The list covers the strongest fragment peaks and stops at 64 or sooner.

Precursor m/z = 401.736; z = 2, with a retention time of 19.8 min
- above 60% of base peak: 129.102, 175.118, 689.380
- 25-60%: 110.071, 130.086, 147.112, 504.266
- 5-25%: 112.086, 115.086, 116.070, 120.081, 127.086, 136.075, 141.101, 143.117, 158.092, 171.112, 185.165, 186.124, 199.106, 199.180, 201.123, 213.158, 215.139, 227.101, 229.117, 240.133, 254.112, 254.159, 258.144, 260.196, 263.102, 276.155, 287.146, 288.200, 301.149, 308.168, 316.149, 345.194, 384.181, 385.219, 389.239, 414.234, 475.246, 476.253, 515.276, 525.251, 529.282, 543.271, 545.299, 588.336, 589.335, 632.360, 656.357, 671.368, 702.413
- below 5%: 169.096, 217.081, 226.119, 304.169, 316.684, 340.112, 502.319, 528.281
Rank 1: LGKDLEK (50%) or IGKDIEK (50%)
Leucine and isoleucine cannot be told apart here.
Fragment ions (top candidate):
y1-H2O: 129.102
y6: 689.380
y1: 147.112
y1-NH3: 130.086
y4: 504.266
b4: 414.234
y5: 632.360
y6 2+: 345.194
y3: 389.239
y2-H2O: 258.144
y2: 276.155
y5-NH3 2+: 308.168
b4-NH3 2+: 199.106
int. GKD: 301.149
a2: 143.117
y6-H2O: 671.368
b2: 171.112
b6: 656.357
y5 2+: 316.684

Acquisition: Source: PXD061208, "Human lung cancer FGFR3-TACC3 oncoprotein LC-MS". In terms of species, the sample is from Homo sapiens. Recorded for this sample: strain: A549; material: cell lysate immunoprecipitate; genotype: FGFR3 overexpression; extract: anti-FLAG immunoprecipitation. Digestion enzyme: trypsin. The peptide ions were fragmented by HCD; the mass spectrometer was Orbitrap Exploris 480.